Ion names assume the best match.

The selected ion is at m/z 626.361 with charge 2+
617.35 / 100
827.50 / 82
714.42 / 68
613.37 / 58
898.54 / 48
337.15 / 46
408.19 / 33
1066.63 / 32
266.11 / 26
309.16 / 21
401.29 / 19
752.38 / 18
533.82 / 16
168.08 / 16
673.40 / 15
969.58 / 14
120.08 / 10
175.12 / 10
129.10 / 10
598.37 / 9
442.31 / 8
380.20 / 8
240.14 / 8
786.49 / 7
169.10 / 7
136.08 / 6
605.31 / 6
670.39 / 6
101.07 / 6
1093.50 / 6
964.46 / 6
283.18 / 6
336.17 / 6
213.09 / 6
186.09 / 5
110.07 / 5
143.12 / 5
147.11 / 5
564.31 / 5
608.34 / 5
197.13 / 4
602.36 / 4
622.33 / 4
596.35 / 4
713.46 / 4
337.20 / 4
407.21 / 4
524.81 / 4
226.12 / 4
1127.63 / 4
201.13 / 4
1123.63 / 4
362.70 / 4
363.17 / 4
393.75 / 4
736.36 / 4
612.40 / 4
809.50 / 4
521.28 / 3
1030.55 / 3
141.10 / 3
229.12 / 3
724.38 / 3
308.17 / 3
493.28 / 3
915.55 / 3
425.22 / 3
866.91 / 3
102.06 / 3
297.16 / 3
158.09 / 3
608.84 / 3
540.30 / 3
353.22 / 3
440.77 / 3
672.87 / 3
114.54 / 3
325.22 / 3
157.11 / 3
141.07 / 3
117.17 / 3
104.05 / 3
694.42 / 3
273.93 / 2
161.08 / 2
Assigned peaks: 101.07 a1, 141.10 int. PA-CO, 157.11 y1-H2O, 158.09 a2, 168.08 b2-H2O, 169.10 int. PA, 175.12 y1, 186.09 b2, 201.13 int. DL-CO, 213.09 int. PD, 226.12 int. GPA, 229.12 int. DL, 240.14 int. PAA, 266.11 b3-NH3, 297.16 int. GPAA, 336.17 b4-H2O, 337.15 b4-NH3, 353.22 int. PAAL, 401.29 y3, 407.21 b5-H2O, 408.19 b5-NH3, 425.22 b5, 440.77 y8-H2O++, 524.81 y10-H2O++, 533.82 y10++, 596.35 y5-NH3, 613.37 y5, 617.35 precursor-H2O++, 622.33 b7-NH3, 714.42 y6, 809.50 y7-H2O, 827.50 y7, 898.54 y8, 969.58 y9, 1066.63 y10
Likeliest peptide: QGPAALTPDLLR
ID confidence: 0.99
Close rivals: none in contention
Mods: none
Formula: C55H94N16O17
Calculated monoisotopic mass: 1250.6983 Da
Matched intensity: 71%
Bonds covered: 8 of 11
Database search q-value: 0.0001
Observed mass: 1250.707 Da
Order not shown by the fragments: Q1-G2, P8-D9
Apparently also in the isolation window: GYRDLFPDELAARVEK [z=3] - 147.11 y1, 605.31 b5, 673.40 y6, 752.38 b6, 964.46 b8, 1093.50 b9

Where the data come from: The sample was taken from Desulfofundulus sp. TPOSR. Sample conditions: strain: TPOSR (DSM 110707); genome: GCF_011393055.1; material: cells; treatment: lactate (20 mM) as electron donor; time: mid-exponential phase. The digestion used trypsin. Mass spectrometer: Orbitrap Exploris 480. Fragmentation method: HCD.